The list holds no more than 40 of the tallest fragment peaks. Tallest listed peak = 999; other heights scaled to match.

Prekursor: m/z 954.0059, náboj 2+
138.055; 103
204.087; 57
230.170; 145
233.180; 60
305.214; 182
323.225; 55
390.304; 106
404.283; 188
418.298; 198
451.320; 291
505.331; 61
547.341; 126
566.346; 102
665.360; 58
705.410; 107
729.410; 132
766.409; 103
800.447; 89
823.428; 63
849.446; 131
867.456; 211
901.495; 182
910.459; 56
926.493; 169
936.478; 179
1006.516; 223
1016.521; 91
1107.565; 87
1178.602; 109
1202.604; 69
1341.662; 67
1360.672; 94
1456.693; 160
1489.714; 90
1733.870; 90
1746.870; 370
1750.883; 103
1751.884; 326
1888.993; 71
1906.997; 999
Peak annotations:
451.32 y(1)
566.35 y(2)
729.41 y(3)
800.45 y(4)
901.50 y(5)
1016.52 y(6)
1202.60 y(7)
1360.67 y(9)
1489.71 y(10)
418.30 b(1)
547.34 b(2)
705.41 b(4)
1006.52 b(6)
1107.57 b(7)
1178.60 b(8)
1341.66 b(9)
1456.69 b(10)
390.30 a(1)
1907.00 precursor
305.21 tag ion
Proposed sequence: [TMTpro]-IEGTWDTAYDK[TMTpro]
Reliability: 0.99
Close rivals: none in contention
Mods: a TMTpro tag on the N-terminus and a TMTpro tag on K11
Chemical formula: C74[13C]14H133N15[15N]4O27
Calculated mass: 1905.9969 Da
Error: +0.2 ppm
Intensity explained: 57%
Bond coverage: 9 of 10
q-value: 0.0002
Precursor neutral mass: 1905.997 Da

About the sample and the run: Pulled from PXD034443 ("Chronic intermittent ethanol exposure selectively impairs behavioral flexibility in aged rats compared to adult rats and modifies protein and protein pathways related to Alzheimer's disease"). Sample organism: Rattus norvegicus. Experimental condition: material: hippocampus; time: young adult (8 weeks old at start); tmt mix: ethanol gavage and water gavage rats; fraction: 22. Protein digestion was performed with trypsin. Tandem mass spectra were obtained on Q Exactive HF.